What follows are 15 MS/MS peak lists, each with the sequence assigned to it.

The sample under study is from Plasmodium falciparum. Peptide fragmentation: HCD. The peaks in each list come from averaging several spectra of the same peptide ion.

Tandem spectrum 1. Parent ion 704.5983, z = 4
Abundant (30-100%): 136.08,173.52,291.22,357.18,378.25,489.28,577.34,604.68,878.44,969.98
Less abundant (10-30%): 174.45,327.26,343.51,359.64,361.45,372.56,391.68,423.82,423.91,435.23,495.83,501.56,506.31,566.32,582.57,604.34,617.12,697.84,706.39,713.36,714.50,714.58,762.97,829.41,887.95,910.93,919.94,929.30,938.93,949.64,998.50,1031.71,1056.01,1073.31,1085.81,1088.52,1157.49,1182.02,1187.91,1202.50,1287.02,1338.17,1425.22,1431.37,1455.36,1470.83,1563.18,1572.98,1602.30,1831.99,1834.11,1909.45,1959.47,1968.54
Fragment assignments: y1 +K[iTRAQ4plex] = 291.22, y2 +S = 378.25, y3 +Q = 506.31, y4 +A = 577.34, y5 +E = 706.39, y7 +GD = 878.44, b4 = 566.32, b5 +M[Oxidation] = 713.36, b5²⁺ = 357.18, b7²⁺ +VG = 435.23, b14²⁺ = 919.94, y3-NH3 = 489.28, b13-H2O²⁺ = 829.41, b14-H2O²⁺ = 910.93, imm. Y = 136.08
Best hit: [iTRAQ4plex]-HQGVM[Oxidation]VGM[Oxidation]GQK[iTRAQ4plex]DSYVGDEAQSK[iTRAQ4plex] (confidence 0.90)

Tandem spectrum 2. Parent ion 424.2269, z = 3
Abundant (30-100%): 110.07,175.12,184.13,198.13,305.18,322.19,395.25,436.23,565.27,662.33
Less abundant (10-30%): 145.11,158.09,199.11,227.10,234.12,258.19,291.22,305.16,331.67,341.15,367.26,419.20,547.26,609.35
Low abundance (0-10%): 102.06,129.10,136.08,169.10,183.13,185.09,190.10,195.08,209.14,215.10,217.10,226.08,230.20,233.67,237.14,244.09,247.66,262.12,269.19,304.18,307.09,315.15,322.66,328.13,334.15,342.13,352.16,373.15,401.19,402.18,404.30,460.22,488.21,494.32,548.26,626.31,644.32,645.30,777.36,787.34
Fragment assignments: y1 +R = 175.12, y2 +F = 322.19, y3 +N = 436.23, y4 +E = 565.27, y5 +P = 662.33, y5²⁺ = 331.67, y6 +D = 777.36, b1 +[iTRAQ4plex]-L = 258.19, b2 +H = 395.25, b2²⁺ = 198.13, b3 +V = 494.32, b3²⁺ = 247.66, b4 +D = 609.35, b4²⁺ = 305.18, y1-NH3 = 158.09, y2-H2O = 304.18, y2-NH3 = 305.16, y3-NH3 = 419.20, y4-H2O = 547.26, y5-H2O = 644.32, y5-NH3 = 645.30, y5-H2O²⁺ = 322.66, a1 = 230.20, a2 = 367.26, int(PE-CO) = 199.11, int(HV-CO) = 209.14, int(VD) = 215.10, int(EN-H2O) = 226.08, int(PE) = 227.10, int(NF-CO) = 234.12, int(HV) = 237.14, int(EN) = 244.09, int(NF) = 262.12, int(PEN) = 341.15, int(DPE) = 342.13, int(HVD) = 352.16, int(PENF) = 488.21, imm. E = 102.06, imm. H = 110.07, tag ion = 145.11
Best hit: [iTRAQ4plex]-LHVDPENFR (confidence 0.99)

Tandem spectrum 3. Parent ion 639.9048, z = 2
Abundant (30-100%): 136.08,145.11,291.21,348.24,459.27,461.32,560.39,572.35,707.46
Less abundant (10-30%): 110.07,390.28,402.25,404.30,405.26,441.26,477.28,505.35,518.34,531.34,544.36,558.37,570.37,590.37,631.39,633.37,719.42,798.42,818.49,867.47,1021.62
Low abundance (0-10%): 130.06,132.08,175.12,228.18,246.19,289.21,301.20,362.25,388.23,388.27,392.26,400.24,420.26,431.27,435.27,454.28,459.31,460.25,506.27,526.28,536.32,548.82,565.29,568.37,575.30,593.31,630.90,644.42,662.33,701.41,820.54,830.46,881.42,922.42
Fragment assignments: y1 +K[iTRAQ4plex] = 291.21, y2 +G = 348.24, y3 +I = 461.32, y4 +V = 560.39, y5 +F = 707.46, y6 +I = 820.54, y8 +SN = 1021.62, b3 +[iTRAQ4plex]-LSN = 459.27, b4 +I = 572.35, b5 +F = 719.42, b6 +V = 818.49, b3-H2O = 441.26, b5-H2O = 701.41, a3 = 431.27, a4 = 544.36, precursor-H2O²⁺ = 630.90, precursor-NH3²⁺ = 631.39, tag ion = 145.11
Best hit: [iTRAQ4plex]-LSNIFVIGK[iTRAQ4plex] (confidence 0.99)

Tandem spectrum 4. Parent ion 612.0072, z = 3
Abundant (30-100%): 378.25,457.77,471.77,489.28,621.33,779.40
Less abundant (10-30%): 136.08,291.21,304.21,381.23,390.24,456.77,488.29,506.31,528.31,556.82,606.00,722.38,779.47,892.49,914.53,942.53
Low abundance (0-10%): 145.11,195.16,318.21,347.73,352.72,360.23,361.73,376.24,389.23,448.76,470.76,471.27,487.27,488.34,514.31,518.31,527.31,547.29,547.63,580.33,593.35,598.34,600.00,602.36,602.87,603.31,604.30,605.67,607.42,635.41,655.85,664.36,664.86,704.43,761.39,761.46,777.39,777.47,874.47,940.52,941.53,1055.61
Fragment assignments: y1 +K[iTRAQ4plex] = 291.21, y2 +S = 378.25, y3 +Q = 506.31, y4 +D = 621.33, y5 +T = 722.38, y6 +G = 779.40, y7 +L = 892.49, b2 +[iTRAQ4plex]-K[iTRAQ4plex]A = 488.34, b3 +F = 635.41, b3²⁺ = 318.21, b4²⁺ +S = 361.73, b5 +G = 779.47, b5²⁺ = 390.24, b6 +Y = 942.53, b6²⁺ = 471.77, b7 +L = 1055.61, b7²⁺ = 528.31, b8²⁺ +G = 556.82, b10²⁺ +TD = 664.86, y2-H2O = 360.23, y3-H2O = 488.29, y3-NH3 = 489.28, y4-H2O = 603.31, y4-NH3 = 604.30, y6-H2O = 761.39, y7-H2O = 874.47, b4-H2O = 704.43, b4-H2O²⁺ = 352.72, b5-H2O = 761.46, b5-H2O²⁺ = 381.23, b9-H2O²⁺ = 598.34, b10-H2O²⁺ = 655.85, a3 = 607.42, a6 = 914.53, precursor-H2O³⁺ = 606.00, imm. Y = 136.08, tag ion = 145.11
Best hit: [iTRAQ4plex]-K[iTRAQ4plex]AFSGYLGTDQSK[iTRAQ4plex] (confidence 0.99)

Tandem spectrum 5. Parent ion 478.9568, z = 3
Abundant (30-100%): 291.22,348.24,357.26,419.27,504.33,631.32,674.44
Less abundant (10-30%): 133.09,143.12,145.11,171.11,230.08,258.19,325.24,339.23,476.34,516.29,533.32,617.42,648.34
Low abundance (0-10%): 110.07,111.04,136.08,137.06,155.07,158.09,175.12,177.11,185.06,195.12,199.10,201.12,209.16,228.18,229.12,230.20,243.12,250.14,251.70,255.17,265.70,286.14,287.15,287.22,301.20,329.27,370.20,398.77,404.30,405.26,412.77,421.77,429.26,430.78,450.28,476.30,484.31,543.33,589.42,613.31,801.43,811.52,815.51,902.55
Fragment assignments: y1 +K[iTRAQ4plex] = 291.22, y2 +G = 348.24, y3 +A = 419.27, y4 +N = 533.32, y5 +D = 648.34, b1 +[iTRAQ4plex]-L = 258.19, b2 +V = 357.26, b3 +F = 504.33, b4 +L = 617.42, b5 +G = 674.44, b7 +LD = 902.55, y4-NH3 = 516.29, y5-NH3 = 631.32, y7-NH3 = 801.43, a1 = 230.20, a2 = 329.27, a3 = 476.34, a4 = 589.42, int(LG-CO) = 143.12, int(LG) = 171.11, int(LD-CO) = 201.12, int(LD) = 229.12, int(DN) = 230.08, int(GLD) = 286.14, tag ion = 145.11
Best hit: [iTRAQ4plex]-LVFLGLDNAGK[iTRAQ4plex] (confidence 0.99)

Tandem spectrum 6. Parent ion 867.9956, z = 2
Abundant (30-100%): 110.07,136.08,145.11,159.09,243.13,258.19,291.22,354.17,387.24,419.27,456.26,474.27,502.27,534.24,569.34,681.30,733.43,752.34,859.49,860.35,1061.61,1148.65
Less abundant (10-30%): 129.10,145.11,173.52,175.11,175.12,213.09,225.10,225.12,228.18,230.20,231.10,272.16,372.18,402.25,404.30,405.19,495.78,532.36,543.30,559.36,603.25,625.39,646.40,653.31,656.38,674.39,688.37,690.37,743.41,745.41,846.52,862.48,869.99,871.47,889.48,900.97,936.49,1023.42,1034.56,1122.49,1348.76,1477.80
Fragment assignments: y1 +K[iTRAQ4plex] = 291.22, y2 +Q = 419.27, y3 +L = 532.36, y4 +N = 646.40, y5 +S = 733.43, y6 +L = 846.52, y8 +SQ = 1061.61, y9 +S = 1148.65, y11 +SL = 1348.76, y12 +E = 1477.80, b1 +[iTRAQ4plex]-I = 258.19, b2 +E = 387.24, b3 +S = 474.27, b5 +LS = 674.39, b7 +SQ = 889.48, y2-NH3 = 402.25, b3-H2O = 456.26, b4-H2O = 569.34, b5-H2O = 656.38, b6-H2O = 743.41, b7-H2O = 871.47, a1 = 230.20, precursor-NH3²⁺ = 859.49, tag ion = 145.11
Best hit: [iTRAQ4plex]-IESLSSQLSNLQK[iTRAQ4plex] (confidence 0.99)

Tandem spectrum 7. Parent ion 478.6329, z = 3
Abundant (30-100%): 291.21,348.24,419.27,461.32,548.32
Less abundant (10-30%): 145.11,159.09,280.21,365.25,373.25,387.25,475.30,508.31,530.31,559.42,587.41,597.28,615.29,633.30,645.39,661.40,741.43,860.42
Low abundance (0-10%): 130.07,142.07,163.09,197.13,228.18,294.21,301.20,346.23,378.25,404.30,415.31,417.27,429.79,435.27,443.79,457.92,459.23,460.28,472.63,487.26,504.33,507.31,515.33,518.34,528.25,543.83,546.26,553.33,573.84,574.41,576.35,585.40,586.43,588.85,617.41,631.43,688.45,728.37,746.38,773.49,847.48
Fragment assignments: y1 +K[iTRAQ4plex] = 291.21, y2 +G = 348.24, y3 +A = 419.27, y4 +E = 548.32, y5 +L = 661.40, y6 +W = 847.48, b3 +[iTRAQ4plex]-K[iTRAQ4plex]GI = 587.41, b3²⁺ = 294.21, b4 +W = 773.49, b4²⁺ = 387.25, b5²⁺ +L = 443.79, b6²⁺ +E = 508.31, b7²⁺ +A = 543.83, y4-H2O = 530.31, b4-H2O²⁺ = 378.25, a3 = 559.42, precursor-H2O³⁺ = 472.63, imm. W = 159.09, tag ion = 145.11
Best hit: [iTRAQ4plex]-K[iTRAQ4plex]GIWLEAGK[iTRAQ4plex] (confidence 0.99)

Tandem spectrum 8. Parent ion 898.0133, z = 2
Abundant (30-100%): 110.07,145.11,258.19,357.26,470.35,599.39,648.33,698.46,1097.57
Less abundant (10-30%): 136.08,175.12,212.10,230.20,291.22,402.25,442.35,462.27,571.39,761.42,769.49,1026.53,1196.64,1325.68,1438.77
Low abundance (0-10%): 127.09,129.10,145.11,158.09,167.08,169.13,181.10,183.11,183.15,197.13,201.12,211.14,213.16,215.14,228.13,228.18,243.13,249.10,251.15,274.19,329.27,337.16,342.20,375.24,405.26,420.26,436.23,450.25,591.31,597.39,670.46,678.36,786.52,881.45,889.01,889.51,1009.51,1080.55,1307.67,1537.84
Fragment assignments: y1 +R = 175.12, y2 +V = 274.19, y3 +T = 375.24, y4 +S = 462.27, y5 +E = 591.31, y6 +G = 648.33, y7 +L = 761.42, y9 +QH = 1026.53, y10 +A = 1097.57, y11 +V = 1196.64, y12 +E = 1325.68, y13 +L = 1438.77, y14 +V = 1537.84, b1 +[iTRAQ4plex]-L = 258.19, b2 +V = 357.26, b3 +L = 470.35, b4 +E = 599.39, b5 +V = 698.46, b6 +A = 769.49, y1-NH3 = 158.09, y8-NH3 = 881.45, y9-NH3 = 1009.51, y10-NH3 = 1080.55, y12-H2O = 1307.67, a1 = 230.20, a2 = 329.27, a3 = 442.35, a4 = 571.39, a5 = 670.46, precursor-H2O²⁺ = 889.01, int(TV-H2O) = 183.11, int(TV) = 201.12, int(VL) = 213.16, int(LE-CO) = 215.14, int(LE) = 243.13, int(HL) = 251.15, int(AQH) = 337.16, int(VLE) = 342.20, int(VAQH) = 436.23, int(AQHL) = 450.25, imm. H = 110.07, tag ion = 145.11, precursor-H2O²⁺ iso1 = 889.51
Best hit: [iTRAQ4plex]-LVLEVAQHLGESTVR (confidence 0.99)

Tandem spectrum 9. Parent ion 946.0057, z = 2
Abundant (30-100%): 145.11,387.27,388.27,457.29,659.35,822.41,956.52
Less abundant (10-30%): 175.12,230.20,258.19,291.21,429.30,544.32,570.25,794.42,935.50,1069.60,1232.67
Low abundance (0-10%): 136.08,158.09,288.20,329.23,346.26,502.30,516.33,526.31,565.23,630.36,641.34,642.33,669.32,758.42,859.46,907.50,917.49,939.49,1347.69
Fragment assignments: y1 +R = 175.12, y2 +L = 288.20, y3 +V = 387.27, y4 +D = 502.30, y5 +Q = 630.36, y6 +Q = 758.42, y7 +T = 859.46, y8 +P = 956.52, y9 +I = 1069.60, y10 +Y = 1232.67, y11 +D = 1347.69, b1 +[iTRAQ4plex]-I = 258.19, b2 +A = 329.23, b3 +Q = 457.29, b4 +S = 544.32, b5 +D = 659.35, b6 +Y = 822.41, b7 +I = 935.50, y1-NH3 = 158.09, y8-NH3 = 939.49, b4-H2O = 526.31, b5-H2O = 641.34, b5-NH3 = 642.33, b7-H2O = 917.49, a1 = 230.20, a3 = 429.30, a4 = 516.33, a6 = 794.42, a7 = 907.50, int(PTQQD) = 570.25, int(PTQQDV) = 669.32, imm. Y = 136.08, tag ion = 145.11
Best hit: [iTRAQ4plex]-IAQSDYIPTQQDVLR (confidence 0.99)

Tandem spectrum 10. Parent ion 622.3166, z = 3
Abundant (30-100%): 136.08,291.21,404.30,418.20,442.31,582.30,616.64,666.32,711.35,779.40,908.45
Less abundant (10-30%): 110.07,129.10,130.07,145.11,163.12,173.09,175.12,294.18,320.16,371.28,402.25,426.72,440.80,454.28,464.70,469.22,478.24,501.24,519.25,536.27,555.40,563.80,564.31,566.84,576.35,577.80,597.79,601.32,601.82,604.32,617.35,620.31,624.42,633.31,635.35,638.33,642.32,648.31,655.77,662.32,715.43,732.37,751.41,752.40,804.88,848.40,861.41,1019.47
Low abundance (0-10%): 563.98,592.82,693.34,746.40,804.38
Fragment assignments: y1 +R = 175.12, y3 +YM = 469.22, y4 +L = 582.30, y5 +E = 711.35, y6 +H = 848.40, y8 +GN = 1019.47, y10²⁺ +C[Carbamidomethyl]M = 655.77, y13²⁺ +LAL = 804.38, b2 +[iTRAQ4plex]-IL = 371.28, b3 +A = 442.31, b4 +L = 555.40, b5 +C[Carbamidomethyl] = 715.43, b9²⁺ = 577.80, b10²⁺ +E = 642.32, y5-H2O = 693.34, b10-H2O²⁺ = 633.31, precursor-NH3³⁺ = 616.64, imm. H = 110.07, imm. Y = 136.08, tag ion = 145.11, y13²⁺ iso1 = 804.88
Best hit: [iTRAQ4plex]-ILALC[Carbamidomethyl]MGNHELYMR (confidence 0.99)

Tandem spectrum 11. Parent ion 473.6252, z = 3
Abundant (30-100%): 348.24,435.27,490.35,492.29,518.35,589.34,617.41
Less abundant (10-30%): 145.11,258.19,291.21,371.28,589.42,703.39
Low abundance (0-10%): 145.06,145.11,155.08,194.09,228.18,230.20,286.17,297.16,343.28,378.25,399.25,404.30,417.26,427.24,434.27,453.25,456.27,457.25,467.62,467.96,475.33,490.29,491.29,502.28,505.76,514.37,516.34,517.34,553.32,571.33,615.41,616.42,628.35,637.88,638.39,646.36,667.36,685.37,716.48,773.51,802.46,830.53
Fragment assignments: y1 +K[iTRAQ4plex] = 291.21, y2 +G = 348.24, y3 +S = 435.27, y4 +G = 492.29, y5 +P = 589.34, y6 +G = 646.36, y7 +G = 703.39, y8 +V = 802.46, b1 +[iTRAQ4plex]-I = 258.19, b2 +I = 371.28, b3 +F = 518.35, b4 +V = 617.41, b5 +V = 716.48, b6 +G = 773.51, b7 +G = 830.53, y3-H2O = 417.26, y5-H2O = 571.33, y5-H2O²⁺ = 286.17, y6-H2O = 628.35, y7-H2O = 685.37, a1 = 230.20, a2 = 343.28, a3 = 490.35, a4 = 589.42, precursor-H2O³⁺ = 467.62, int(GS) = 145.06, int(GP) = 155.08, tag ion = 145.11, precursor-H2O³⁺ iso1 = 467.96
Best hit: [iTRAQ4plex]-IIFVVGGPGSGK[iTRAQ4plex] (confidence 0.99)

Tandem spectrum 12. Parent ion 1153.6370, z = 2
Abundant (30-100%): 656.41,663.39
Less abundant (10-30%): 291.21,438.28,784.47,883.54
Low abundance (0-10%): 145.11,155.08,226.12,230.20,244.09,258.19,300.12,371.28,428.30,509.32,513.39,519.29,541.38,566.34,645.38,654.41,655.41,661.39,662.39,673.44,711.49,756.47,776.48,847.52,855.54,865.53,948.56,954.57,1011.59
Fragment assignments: y1 +K[iTRAQ4plex] = 291.21, y2 +F = 438.28, y3 +A = 509.32, y4 +G = 566.34, y5 +P = 663.39, y6 +L = 776.48, y7 +A = 847.52, y8 +T = 948.56, b1 +[iTRAQ4plex]-I = 258.19, b2 +I = 371.28, b3 +G = 428.30, b4 +L = 541.38, b5 +D = 656.41, b6 +Q = 784.47, b7 +V = 883.54, b8 +A = 954.57, b9 +G = 1011.59, b7-H2O = 865.53, a1 = 230.20, a4 = 513.39, a6 = 756.47, a7 = 855.54, int(PG) = 155.08, int(PGA) = 226.12, int(DQ) = 244.09, tag ion = 145.11
Best hit: [iTRAQ4plex]-IIGLDQVAGMSETALPGAFK[iTRAQ4plex] (confidence 0.99)

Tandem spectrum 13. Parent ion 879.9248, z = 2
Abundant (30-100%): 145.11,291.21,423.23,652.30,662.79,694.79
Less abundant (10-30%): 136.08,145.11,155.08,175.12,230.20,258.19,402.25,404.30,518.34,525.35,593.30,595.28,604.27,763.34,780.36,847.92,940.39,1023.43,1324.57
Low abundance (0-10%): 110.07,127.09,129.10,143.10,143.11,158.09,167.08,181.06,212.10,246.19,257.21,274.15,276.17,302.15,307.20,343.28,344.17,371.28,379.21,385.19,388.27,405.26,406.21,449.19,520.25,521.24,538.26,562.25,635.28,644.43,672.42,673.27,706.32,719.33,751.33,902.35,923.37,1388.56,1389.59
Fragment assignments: y1 +R = 175.12, y2 +T = 276.17, y3 +F = 423.23, y4 +D = 538.26, y5 +G = 595.28, y6 +G = 652.30, y7 +Q = 780.36, y8 +C[Carbamidomethyl] = 940.39, y12 = 1388.56, y12²⁺ = 694.79, y13²⁺ +I = 751.33, b1 +[iTRAQ4plex]-I = 258.19, b2 +I = 371.28, b4 +PG = 525.35, b5 +F = 672.42, y1-NH3 = 158.09, y3-NH3 = 406.21, y4-H2O = 520.25, y4-NH3 = 521.24, y6-NH3 = 635.28, y7-NH3 = 763.34, y8-NH3 = 923.37, y9-CH4SO = 1023.43, y12-CH4SO = 1324.57, y12-CH4SO²⁺ = 662.79, y13-CH4SO²⁺ = 719.33, a1 = 230.20, a2 = 343.28, a5 = 644.43, precursor-CH4SO²⁺ = 847.92, int(PG-CO) = 127.09, int(PG) = 155.08, int(PGF) = 302.15, int(PGFM[Oxidation]) = 449.19, tag ion = 145.11
Best hit: [iTRAQ4plex]-IIPGFM[Oxidation]C[Carbamidomethyl]QGGDFTR (confidence 0.99)

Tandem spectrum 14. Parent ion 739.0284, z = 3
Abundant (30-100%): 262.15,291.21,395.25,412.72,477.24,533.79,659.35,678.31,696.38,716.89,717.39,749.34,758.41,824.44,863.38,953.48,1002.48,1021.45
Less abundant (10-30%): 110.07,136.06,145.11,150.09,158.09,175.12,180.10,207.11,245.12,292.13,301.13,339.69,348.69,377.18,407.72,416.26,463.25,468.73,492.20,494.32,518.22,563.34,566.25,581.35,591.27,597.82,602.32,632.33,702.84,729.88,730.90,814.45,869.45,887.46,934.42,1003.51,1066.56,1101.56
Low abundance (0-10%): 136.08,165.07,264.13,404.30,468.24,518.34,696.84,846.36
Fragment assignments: y1 +R = 175.12, y2 +S = 262.15, y3 +D = 377.18, y4 +D = 492.20, y5 +V = 591.27, y6 +S = 678.31, y7 +A = 749.34, y8 +N = 863.38, y9 +A = 934.42, y10 +S = 1021.45, b2 +[iTRAQ4plex]-IH = 395.25, b3 +V = 494.32, b4 +S = 581.35, b5 +D = 696.38, b5²⁺ = 348.69, b6 +Q = 824.44, b6²⁺ = 412.72, b7 +E = 953.48, b7²⁺ = 477.24, b8 +L = 1066.56, b8²⁺ = 533.79, b9²⁺ +Q = 597.82, y1-NH3 = 158.09, y2-NH3 = 245.12, y8-NH3 = 846.36, y11-H2O²⁺ = 566.25, b4-H2O = 563.34, b5-H2O²⁺ = 339.69, b7-H2O²⁺ = 468.24, b7-NH3²⁺ = 468.73, b10-H2O²⁺ = 632.33, imm. H = 110.07, tag ion = 145.11
Best hit: [iTRAQ4plex]-IHVSDQELQSANASVDDSR (confidence 0.99)

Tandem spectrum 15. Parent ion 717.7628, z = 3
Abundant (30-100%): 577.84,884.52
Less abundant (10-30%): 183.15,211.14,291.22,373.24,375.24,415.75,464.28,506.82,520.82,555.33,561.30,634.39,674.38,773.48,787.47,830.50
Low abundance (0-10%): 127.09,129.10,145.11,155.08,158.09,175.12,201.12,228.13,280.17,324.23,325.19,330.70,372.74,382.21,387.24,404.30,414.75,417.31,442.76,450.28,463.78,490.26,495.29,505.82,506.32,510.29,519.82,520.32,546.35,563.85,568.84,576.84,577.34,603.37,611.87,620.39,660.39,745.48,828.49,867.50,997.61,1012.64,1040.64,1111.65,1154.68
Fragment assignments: y1 +R = 175.12, y3 +VT = 375.24, y4 +D = 490.26, y5 +A = 561.30, y6 +L = 674.38, y7 +L = 787.47, y8 +P = 884.52, y8²⁺ = 442.76, y9 +I = 997.61, y10 +N = 1111.65, b1 +[iTRAQ4plex]-K[iTRAQ4plex] = 417.31, b2 +E = 546.35, b3 +G = 603.37, b4 +G = 660.39, b4²⁺ = 330.70, b5 +L = 773.48, b5²⁺ = 387.24, b6 +G = 830.50, b6²⁺ = 415.75, b7²⁺ +P = 464.28, b8 +L = 1040.64, b8²⁺ = 520.82, b9 +N = 1154.68, b9²⁺ = 577.84, b10²⁺ +I = 634.39, y1-NH3 = 158.09, y8-NH3 = 867.50, b9-H2O²⁺ = 568.84, a5 = 745.48, a8 = 1012.64, int(GP-CO) = 127.09, int(GP) = 155.08, int(PL-CO) = 183.15, int(VT) = 201.12, int(PL) = 211.14, int(LN) = 228.13, int(IPL) = 324.23, int(PLN) = 325.19, int(GPLN) = 382.21, int(PLLAD) = 510.29, tag ion = 145.11
Best hit: [iTRAQ4plex]-K[iTRAQ4plex]EGGLGPLNIPLLADVTR (confidence 0.99)